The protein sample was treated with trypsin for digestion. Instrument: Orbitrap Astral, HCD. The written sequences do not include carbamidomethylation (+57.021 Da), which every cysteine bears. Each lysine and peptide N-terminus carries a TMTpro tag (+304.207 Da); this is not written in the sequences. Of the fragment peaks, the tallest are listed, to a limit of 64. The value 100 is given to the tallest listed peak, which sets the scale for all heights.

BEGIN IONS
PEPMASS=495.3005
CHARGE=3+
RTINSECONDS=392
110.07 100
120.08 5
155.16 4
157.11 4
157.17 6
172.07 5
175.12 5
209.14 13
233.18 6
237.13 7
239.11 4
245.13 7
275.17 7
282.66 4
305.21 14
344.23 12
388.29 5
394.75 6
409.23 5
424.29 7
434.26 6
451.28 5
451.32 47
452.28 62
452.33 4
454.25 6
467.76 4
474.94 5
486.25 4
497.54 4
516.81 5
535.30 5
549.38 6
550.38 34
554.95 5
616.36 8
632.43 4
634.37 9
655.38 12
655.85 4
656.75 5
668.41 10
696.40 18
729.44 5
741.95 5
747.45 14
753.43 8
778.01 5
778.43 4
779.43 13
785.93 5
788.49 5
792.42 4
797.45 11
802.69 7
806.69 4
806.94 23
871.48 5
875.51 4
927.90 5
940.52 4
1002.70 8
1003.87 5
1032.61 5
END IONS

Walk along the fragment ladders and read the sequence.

The precursor's neutral mass is 1482.880 Da, given m/z 495.3005 and charge 3+.

y series from the C-terminal end, starting value H2O + H+ (19.018):
y1 451.32: +432.30 = K(+304.21)
y2 550.38: +99.06 = V
y4 788.49: +238.11 = possibly H + T
y6 1032.61: +244.12 = possibly F + P, or L/I + M
Gap from the last y ion to MH+: 451.28 = F with the terminal +304.21

The b series goes from the N-terminus, and its starting value is a proton (1.007):
b1 452.28: +451.27 = F with the terminal +304.21
b3 696.40: +244.12 = possibly F + P, or L/I + M
b4 797.45: +101.05 = T
Delta (MH+ - H2O - last b): 668.43 = a stretch that the mass alone does not identify

Given the precursor mass, the b ion at 797.45 and the y ion at 550.38 break bonds that are 137.06 apart: H

These singly charged ions give only part of the sequence: F<244.12>THVK.

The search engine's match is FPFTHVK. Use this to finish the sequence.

The gap of 244.12 is PF, calculated 244.121.
The peptide's calculated mass is 1482.884 Da.

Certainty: 95%
Fragment annotation:
* 110.07 = Imm-H
* 120.08 = Imm-F
* 209.14 = HV-CO internal
* 237.13 = HV internal
* 239.11 = TH internal
* 245.13 = PF internal
* 305.21 = intact tag
* 344.23 = y3(2+)
* 394.75 = y4(2+)
* 424.29 = a1
* 451.32 = y1
* 452.28 = b1
* 467.76 = b5(2+)
* 516.81 = y6(2+)
* 550.38 = y2
* 668.41 = a3
* 696.40 = b3
* 779.43 = b4-H2O
* 788.49 = y4
* 797.45 = b4
* 1032.61 = y6